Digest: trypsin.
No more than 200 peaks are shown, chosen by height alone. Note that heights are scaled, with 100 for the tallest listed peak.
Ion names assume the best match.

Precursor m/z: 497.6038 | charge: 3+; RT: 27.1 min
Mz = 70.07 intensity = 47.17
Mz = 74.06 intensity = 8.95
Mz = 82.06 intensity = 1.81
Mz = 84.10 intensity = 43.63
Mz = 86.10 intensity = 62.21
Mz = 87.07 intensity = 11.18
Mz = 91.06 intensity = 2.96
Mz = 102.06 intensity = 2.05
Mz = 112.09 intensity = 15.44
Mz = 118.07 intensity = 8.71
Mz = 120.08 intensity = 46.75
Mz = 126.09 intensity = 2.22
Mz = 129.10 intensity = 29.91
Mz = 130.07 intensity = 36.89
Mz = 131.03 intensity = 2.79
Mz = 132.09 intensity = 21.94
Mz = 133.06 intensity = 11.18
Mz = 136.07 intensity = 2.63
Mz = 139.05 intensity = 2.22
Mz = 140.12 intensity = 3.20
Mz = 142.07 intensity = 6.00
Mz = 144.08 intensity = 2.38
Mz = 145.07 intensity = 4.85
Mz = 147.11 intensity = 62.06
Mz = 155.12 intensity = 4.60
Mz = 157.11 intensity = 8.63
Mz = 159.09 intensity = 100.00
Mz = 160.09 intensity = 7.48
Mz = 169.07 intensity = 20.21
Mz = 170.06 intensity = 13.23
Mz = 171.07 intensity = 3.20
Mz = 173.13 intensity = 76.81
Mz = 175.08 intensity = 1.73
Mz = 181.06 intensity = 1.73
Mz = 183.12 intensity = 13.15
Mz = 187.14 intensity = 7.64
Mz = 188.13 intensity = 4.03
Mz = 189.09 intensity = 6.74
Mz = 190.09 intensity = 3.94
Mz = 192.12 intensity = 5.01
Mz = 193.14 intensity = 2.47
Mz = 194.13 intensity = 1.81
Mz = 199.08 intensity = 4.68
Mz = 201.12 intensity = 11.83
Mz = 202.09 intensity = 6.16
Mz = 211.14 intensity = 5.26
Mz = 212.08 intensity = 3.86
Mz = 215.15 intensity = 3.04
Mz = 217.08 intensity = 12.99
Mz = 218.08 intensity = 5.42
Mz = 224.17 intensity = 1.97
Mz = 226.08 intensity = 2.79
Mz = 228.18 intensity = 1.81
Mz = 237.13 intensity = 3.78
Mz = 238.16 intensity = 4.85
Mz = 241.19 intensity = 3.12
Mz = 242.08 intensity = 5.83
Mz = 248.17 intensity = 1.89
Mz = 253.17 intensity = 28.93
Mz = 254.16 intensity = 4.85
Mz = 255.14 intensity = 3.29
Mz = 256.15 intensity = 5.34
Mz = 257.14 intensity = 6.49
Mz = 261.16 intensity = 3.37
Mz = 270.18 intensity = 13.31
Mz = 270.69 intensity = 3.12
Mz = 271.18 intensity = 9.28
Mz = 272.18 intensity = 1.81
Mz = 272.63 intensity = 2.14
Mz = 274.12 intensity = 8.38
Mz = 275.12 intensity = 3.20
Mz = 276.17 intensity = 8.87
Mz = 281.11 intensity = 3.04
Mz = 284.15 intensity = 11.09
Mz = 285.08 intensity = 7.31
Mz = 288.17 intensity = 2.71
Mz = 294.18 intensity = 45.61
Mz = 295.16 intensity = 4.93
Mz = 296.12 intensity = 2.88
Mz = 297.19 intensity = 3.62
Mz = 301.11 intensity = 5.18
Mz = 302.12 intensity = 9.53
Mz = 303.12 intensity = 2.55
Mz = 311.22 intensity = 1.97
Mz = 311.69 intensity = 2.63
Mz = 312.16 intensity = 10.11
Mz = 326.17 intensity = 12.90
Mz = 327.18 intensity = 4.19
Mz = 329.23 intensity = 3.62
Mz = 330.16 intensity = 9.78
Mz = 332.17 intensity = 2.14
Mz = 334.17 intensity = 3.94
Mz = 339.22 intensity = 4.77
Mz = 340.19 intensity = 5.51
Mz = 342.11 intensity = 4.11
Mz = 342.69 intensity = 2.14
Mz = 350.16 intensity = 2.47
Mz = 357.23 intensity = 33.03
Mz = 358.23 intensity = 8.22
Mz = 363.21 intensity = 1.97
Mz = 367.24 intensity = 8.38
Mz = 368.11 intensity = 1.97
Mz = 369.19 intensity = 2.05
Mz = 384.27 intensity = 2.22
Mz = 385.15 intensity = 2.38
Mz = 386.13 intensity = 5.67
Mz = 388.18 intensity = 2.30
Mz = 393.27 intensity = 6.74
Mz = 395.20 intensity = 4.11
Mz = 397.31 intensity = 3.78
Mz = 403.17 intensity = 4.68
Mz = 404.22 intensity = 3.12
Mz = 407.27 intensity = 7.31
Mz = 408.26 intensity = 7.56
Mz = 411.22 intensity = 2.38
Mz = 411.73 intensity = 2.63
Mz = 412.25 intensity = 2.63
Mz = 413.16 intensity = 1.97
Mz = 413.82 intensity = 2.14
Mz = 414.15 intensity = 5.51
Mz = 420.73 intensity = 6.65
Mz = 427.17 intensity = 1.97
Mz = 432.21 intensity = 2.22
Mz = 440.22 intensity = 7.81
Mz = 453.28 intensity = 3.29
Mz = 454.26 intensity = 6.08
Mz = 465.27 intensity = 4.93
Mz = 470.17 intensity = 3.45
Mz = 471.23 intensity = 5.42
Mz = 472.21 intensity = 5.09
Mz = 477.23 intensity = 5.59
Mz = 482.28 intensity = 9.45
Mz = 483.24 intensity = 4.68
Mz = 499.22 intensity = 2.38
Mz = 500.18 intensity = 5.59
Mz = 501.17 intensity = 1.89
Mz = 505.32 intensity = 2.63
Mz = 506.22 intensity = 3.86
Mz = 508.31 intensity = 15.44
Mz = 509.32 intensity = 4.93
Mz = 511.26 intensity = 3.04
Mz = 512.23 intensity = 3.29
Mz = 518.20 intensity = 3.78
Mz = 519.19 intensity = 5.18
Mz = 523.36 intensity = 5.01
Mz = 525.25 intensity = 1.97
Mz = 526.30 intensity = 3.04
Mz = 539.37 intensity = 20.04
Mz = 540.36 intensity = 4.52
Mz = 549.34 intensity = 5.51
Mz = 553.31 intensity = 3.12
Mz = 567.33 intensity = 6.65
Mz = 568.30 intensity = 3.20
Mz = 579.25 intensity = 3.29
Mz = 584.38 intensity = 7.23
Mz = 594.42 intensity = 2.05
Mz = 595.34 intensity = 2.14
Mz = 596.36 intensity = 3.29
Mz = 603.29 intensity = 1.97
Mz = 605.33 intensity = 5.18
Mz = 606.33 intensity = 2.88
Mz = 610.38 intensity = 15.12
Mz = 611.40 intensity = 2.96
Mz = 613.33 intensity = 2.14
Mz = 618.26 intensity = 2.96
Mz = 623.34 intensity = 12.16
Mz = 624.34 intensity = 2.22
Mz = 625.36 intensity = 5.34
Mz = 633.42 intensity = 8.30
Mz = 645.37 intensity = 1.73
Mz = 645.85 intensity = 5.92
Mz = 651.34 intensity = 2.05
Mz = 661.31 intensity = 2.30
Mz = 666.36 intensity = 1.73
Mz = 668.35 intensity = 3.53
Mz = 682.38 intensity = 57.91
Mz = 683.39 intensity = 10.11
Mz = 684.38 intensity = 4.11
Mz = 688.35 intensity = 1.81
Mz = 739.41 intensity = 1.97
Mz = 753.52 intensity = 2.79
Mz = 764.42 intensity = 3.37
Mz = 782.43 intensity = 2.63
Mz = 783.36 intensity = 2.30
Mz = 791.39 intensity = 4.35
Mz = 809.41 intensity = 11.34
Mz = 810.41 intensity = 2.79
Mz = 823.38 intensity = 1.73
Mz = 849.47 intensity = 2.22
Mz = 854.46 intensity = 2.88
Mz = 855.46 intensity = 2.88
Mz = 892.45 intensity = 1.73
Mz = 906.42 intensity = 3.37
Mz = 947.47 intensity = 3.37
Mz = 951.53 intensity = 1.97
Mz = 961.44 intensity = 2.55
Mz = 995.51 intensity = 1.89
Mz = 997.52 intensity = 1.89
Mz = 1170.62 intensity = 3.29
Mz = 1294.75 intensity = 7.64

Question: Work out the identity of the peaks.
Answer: 74.06: y1++, 86.10: imm. L/I, 112.09: imm. R-NH3, 120.08: imm. F, 129.10: y1-H2O, 147.11: y1, 159.09: imm. W, 173.13: a2, 183.12: b2-H2O, 189.09: int(DT-CO), 201.12: b2, 211.14: int(PL), 217.08: int(DT), 254.16: int(RP), 276.17: y2-H2O, 294.18: y2, 312.16: int(DTL-H2O), 326.17: int(PLD), 327.18: int(PLD) iso1, 329.23: a3, 330.16: int(DTL), 340.19: b3-NH3, 357.23: b3, 358.23: b3 iso1, 385.15: int(WDT-H2O), 403.17: int(WDT), 407.27: y3, 477.23: int(DTLF), 482.28: int(RPLD), 483.24: b8-H2O++, 508.31: y4, 509.32: y4 iso1, 549.34: b5-H2O, 605.33: y5-H2O, 606.33: y5-H2O iso1, 623.34: y5, 624.34: y5 iso1, 645.85: y10++, 682.38: b6, 683.39: b6 iso1, 684.38: b6 iso2, 791.39: y6-H2O, 809.41: y6, 810.41: y6 iso1, 906.42: y7-H2O

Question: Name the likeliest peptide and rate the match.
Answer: SLRPLDWDTLFK
Estimated confidence: near certain, 99%